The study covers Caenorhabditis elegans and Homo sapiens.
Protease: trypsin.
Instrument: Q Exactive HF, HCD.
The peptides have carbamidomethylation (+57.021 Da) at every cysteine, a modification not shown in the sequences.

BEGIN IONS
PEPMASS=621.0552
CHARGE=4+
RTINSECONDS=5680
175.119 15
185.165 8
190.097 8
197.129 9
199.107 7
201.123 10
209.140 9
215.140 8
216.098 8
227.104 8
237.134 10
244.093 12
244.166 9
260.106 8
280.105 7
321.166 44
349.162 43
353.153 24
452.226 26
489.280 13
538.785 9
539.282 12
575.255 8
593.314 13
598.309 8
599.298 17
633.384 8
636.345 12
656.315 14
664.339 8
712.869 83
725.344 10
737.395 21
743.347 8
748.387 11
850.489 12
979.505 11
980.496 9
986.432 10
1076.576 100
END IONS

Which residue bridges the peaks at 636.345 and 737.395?
gap=101.050; residue=threonine (T); residue mass=101.048

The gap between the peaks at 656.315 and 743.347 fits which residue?
That is a gap of 87.032, so it matches serine (S) (residue mass 87.032).

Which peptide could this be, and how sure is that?
NTHVFGSQDAPGGHPEITFTNVR
ID confidence: firm

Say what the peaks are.
175.119 (y_1), 197.129 (int IT-H2O), 199.107 (int PE-CO), 209.140 (int HV-CO), 215.140 (int IT), 216.098 (b_2), 227.104 (int PE), 237.134 (int HV), 244.093 (int QD), 349.162 (int PGGH), 353.153 (b_3), 452.226 (b_4), 489.280 (y_4), 538.785 (y_9++), 539.282 (y_9++ 13C), 575.255 (int PGGHPE), 598.309 (y_10-H2O++), 599.298 (b_5), 636.345 (y_5), 656.315 (b_6), 664.339 (y_12++), 712.869 (y_13++), 725.344 (b_7-H2O), 737.395 (y_6), 743.347 (b_7), 748.387 (y_14++), 986.432 (b_9), 1076.576 (y_9)

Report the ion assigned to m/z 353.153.
The peak at m/z 353.153 belongs to b_3, i.e. the first 3 residues (NTH), charge 1+.

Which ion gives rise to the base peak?
What appears at m/z 1076.576 is y_9, namely the last 9 residues (PEITFTNVR), charge 1+.